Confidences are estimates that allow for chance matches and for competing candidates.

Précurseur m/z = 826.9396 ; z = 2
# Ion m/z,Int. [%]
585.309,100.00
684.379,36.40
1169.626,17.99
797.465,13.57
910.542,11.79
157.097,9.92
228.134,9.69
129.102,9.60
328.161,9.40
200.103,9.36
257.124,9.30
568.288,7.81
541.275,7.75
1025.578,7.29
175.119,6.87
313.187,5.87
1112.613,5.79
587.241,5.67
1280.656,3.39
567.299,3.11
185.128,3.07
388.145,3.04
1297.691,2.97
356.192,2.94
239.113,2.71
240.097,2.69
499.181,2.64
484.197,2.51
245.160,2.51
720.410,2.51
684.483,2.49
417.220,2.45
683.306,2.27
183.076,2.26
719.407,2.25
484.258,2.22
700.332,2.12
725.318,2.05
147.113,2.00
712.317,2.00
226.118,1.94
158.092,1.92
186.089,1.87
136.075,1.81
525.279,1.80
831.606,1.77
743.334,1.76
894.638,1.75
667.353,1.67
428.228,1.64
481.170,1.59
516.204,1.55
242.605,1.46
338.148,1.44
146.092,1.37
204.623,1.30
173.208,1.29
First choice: (carb)-LAQQGSDLIVPAGGQR [99%]
Molecular formula: C69H117N23O24 | Monoisotopic mass: 1651.8642 Da | Precursor error: +0.3 ppm | Backbone bonds with an ion: 12 of 15 | Protein: Arfaptin-1 (ARFIP1, P53367) | Species: Homo sapiens | Observed mass: 1651.865 Da
Fragment assignments: 129.10 (a1) | 157.10 (b1) | 158.09 (y1-NH3) | 175.12 (y1) | 186.09 (internal QG) | 200.10 (internal AQ) | 226.12 (internal PAG) | 228.13 (b2) | 257.12 (internal QQ) | 328.16 (internal AQQ) | 356.19 (b3) | 388.15 (internal QGSD) | 417.22 (y4) | 484.26 (b4) | 541.28 (b5) | 568.29 (y6-NH3) | 585.31 (y6) | 667.35 (y7-NH3) | 684.38 (y7) | 725.32 (b7-H2O) | 743.33 (b7) | 797.47 (y8) | 910.54 (y9) | 1025.58 (y10) | 1112.61 (y11) | 1169.63 (y12) | 1280.66 (y13-NH3) | 1297.69 (y13)

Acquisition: Derived from Homo sapiens. Experimental condition: material: lung tissue; clinical group: lung squamous cell carcinoma tumor; method: label-free LC-MS/MS, Q Exactive, basic reversed-phase fractionation; fraction: bRPLC fraction 04. The proteins had been digested by trypsin. Dissociation method: HCD.